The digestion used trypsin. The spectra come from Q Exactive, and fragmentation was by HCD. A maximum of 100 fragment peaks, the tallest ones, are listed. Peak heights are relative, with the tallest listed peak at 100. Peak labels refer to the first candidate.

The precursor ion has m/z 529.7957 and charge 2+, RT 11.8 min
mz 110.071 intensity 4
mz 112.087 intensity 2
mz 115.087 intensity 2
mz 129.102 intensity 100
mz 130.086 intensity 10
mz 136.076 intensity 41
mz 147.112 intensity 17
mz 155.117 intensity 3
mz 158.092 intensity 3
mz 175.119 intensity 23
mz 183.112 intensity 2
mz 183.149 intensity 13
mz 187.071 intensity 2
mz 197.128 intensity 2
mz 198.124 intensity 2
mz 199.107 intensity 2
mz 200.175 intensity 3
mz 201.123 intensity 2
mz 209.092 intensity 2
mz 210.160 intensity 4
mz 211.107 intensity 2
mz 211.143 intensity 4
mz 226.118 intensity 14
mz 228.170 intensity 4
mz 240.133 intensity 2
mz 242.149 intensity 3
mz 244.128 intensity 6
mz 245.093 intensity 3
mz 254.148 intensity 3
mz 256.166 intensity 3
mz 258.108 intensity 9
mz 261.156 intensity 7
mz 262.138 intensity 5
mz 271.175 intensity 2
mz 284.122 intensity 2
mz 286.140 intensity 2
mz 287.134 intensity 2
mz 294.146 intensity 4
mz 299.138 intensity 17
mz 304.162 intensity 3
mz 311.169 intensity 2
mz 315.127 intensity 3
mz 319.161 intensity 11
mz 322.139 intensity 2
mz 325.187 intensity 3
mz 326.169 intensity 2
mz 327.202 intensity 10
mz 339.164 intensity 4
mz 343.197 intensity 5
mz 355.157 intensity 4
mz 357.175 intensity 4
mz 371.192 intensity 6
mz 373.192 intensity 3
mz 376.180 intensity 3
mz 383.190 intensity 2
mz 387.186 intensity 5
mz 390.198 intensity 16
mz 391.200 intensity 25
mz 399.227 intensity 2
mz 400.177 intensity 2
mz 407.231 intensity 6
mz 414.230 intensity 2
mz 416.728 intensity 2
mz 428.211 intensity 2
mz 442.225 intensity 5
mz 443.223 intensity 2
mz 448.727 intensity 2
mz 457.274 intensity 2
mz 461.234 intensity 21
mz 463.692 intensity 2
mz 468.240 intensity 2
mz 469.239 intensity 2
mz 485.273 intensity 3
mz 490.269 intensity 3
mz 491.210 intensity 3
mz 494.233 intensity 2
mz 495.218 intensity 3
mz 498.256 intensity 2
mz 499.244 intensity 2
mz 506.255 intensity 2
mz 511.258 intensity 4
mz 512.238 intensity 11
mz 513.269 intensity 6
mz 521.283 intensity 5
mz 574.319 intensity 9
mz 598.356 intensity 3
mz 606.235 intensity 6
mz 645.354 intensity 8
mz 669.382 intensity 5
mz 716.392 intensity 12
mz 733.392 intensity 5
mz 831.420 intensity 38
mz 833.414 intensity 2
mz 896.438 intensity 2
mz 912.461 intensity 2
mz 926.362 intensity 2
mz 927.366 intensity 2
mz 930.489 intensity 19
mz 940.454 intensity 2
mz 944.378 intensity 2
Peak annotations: 147.112 [y1 +K]; 262.138 [y2 +D]; 319.161 [y3 +G]; 390.198 [y4 +A]; 461.234 [y5 +A]; 574.319 [y6 +I]; 645.354 [y7 +A]; 716.392 [y8 +A]; 831.420 [y9 +D]; 930.489 [y10 +V]; 228.170 [b2 +KV]; 343.197 [b3 +D]; 414.230 [b4 +A]; 485.273 [b5 +A]; 598.356 [b6 +I]; 399.227 [b9++ +AAG]; 129.102 [y1-H2O]; 130.086 [y1-NH3]; 244.128 [y2-H2O]; 443.223 [y5-H2O]; 210.160 [b2-H2O]; 211.143 [b2-NH3]; 325.187 [b3-H2O]; 326.169 [b3-NH3]; 468.240 [b5-NH3]; 200.175 [a2]; 457.274 [a5]; 521.283 [precursor-NH3++]; 256.166 [internal-AAI]; 258.108 [internal-DAA]; 286.140 [internal-VDA]; 315.127 [internal-AAGD]; 327.202 [internal-AAIA]; 357.175 [internal-VDAA]; 371.192 [internal-DAAI]
Sequence: KVDAAIAAGDK
ID confidence: 99%
Also possible: none close
Theoretical neutral mass: 1057.5768 Da; Error: +0.1 ppm; Matched intensity: 53%; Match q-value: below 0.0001